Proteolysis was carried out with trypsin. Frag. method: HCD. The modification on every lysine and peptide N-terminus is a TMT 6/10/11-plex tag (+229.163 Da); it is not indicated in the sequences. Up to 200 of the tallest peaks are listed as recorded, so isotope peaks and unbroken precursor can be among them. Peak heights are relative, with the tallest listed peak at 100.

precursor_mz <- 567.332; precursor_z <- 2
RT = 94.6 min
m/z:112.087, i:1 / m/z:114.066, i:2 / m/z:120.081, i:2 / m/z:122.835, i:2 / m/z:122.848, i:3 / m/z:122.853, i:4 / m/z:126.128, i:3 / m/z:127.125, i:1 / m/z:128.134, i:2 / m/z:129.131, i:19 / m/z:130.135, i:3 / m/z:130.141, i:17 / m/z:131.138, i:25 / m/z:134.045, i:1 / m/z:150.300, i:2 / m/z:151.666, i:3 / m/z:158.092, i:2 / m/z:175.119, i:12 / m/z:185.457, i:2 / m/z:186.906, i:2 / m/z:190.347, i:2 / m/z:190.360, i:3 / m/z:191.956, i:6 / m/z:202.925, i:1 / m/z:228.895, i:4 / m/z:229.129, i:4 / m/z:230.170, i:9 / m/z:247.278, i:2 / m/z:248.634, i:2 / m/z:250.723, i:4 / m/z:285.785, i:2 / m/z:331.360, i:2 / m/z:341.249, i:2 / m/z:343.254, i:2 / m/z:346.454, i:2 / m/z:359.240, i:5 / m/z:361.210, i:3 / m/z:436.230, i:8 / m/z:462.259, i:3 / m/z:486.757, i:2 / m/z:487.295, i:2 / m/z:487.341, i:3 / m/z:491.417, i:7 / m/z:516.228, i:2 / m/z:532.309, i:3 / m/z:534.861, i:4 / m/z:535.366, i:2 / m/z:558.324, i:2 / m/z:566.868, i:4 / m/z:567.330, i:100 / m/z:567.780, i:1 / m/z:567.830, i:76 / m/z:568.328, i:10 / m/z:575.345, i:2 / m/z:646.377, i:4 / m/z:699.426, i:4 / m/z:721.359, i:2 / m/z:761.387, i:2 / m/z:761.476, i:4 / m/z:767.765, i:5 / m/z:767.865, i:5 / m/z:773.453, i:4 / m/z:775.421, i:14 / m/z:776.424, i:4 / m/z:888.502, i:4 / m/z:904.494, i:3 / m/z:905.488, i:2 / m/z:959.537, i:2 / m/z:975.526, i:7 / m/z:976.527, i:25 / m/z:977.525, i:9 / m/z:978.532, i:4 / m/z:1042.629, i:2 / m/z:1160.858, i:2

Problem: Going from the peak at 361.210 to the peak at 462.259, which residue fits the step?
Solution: For a gap of 101.049, the match is threonine (T), with residue mass 101.048.

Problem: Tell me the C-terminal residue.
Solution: Arginine, written R.

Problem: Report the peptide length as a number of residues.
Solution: The peptide is 8 residues long.

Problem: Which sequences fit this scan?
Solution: MTLAEIAR [secure]

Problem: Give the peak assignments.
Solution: 112.087 (immonium R-NH3), 126.128 (tag reporter), 127.125 (tag reporter), 128.134 (tag reporter), 129.131 (tag reporter), 130.135 (tag reporter), 130.141 (tag reporter), 131.138 (tag reporter), 158.092 (y_1-NH3), 175.119 (y_1), 229.129 (y_2-NH3), 230.170 (tag ion), 359.240 (y_3), 361.210 (b_1), 462.259 (b_2), 558.324 (prec-H2O²⁺), 567.330 (prec²⁺), 567.830 (prec²⁺+i), 568.328 (prec²⁺+2i), 575.345 (b_3), 646.377 (b_4), 773.453 (y_7), 775.421 (b_5), 776.424 (b_5+i), 888.502 (b_6), 959.537 (b_7)

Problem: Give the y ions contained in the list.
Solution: y1, y3 and y7.

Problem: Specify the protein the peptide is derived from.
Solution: UDP-N-acetylmuramoyl-tripeptide--D-alanyl-D-alanine ligase (murF, A0A6N2ZIP2), residues 4 to 11.